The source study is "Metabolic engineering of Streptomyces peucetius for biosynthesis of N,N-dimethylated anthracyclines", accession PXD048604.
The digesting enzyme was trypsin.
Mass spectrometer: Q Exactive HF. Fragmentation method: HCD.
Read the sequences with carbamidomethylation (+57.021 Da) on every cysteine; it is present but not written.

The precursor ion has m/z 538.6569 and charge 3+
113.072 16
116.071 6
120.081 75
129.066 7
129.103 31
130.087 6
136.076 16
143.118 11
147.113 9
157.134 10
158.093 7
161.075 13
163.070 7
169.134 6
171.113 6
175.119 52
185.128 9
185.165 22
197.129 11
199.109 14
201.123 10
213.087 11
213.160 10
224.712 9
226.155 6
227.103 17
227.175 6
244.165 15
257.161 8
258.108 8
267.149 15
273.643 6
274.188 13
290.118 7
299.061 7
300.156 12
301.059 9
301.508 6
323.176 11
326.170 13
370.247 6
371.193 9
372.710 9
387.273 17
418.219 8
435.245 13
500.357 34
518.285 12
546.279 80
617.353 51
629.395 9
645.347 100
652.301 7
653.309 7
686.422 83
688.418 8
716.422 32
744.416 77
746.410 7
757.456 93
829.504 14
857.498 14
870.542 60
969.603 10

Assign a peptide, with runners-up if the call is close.
RFGGQVVLAGEILVR
Confidence in the match: 99%

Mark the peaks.
175.119 -> y1, 274.188 -> y2, 387.273 -> y3, 500.357 -> y4, 629.395 -> y5, 686.422 -> y6, 757.456 -> y7, 870.542 -> y8, 969.603 -> y9, 418.219 -> b4, 546.279 -> b5, 273.643 -> b5^2, 645.347 -> b6, 323.176 -> b6^2, 744.416 -> b7, 372.710 -> b7^2, 857.498 -> b8, 158.093 -> y1-NH3, 257.161 -> y2-NH3, 370.247 -> y3-NH3, 518.285 -> a5, 617.353 -> a6, 716.422 -> a7, 829.504 -> a8, 129.066 -> int(AG), 157.134 -> int(LA-CO), 185.128 -> int(LA), 185.165 -> int(VL-CO), 213.160 -> int(VL), 227.175 -> int(IL), 258.108 -> int(AGE), 300.156 -> int(GEI), 371.193 -> int(LAGE), 120.081 -> immonium F